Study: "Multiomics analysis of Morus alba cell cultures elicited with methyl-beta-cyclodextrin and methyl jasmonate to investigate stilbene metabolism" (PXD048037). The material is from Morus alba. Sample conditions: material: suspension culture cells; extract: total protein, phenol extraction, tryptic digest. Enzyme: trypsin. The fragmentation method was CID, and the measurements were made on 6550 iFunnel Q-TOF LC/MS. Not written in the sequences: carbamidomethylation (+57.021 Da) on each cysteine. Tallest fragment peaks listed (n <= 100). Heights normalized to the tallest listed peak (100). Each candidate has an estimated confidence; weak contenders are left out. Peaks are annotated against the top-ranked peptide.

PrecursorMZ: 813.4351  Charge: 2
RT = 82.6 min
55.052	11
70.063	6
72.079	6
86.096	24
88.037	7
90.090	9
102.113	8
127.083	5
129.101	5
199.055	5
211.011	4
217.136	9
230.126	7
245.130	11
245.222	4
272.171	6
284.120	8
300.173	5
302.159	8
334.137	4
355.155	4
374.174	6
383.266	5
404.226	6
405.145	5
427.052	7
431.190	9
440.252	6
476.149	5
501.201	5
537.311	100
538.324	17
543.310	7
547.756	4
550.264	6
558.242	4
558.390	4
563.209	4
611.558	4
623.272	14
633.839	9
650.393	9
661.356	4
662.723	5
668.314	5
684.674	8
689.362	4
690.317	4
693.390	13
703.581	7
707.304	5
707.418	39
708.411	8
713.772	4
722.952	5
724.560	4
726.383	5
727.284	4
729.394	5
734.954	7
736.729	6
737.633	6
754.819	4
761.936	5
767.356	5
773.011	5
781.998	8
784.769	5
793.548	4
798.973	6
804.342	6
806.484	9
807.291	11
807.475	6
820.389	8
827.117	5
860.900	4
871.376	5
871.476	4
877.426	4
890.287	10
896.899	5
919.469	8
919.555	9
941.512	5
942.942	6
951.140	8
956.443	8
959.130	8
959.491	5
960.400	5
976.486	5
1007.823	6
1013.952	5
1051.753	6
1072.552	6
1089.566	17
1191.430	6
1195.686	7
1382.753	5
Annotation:
ion	m/z
Imm-P	70.063
Imm-V	72.079
Imm-L/I	86.096
a2	217.136
b2	245.130
y2	272.171
b3	302.159
int GEF	334.137
int LVGI	383.266
b4	431.190
y5	537.311
y6	650.393
b6	707.304
y7	707.418
y8	806.484
b7	820.389
b8	919.469
y9	919.555
b9	976.486
b10	1089.566
y11	1195.686
Suggested sequence: MLGEFELVGIPPAPR [0.90]
Theoretical neutral mass: 1624.8647 Da
Precursor error: -5.6 ppm
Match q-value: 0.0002
Protein: Heat shock 70 kDa protein, mitochondrial (L484_014800, W9SKK5)
Order not fixed by the main ion series: M1-L2, F5-E6, P11-A13, P14-R15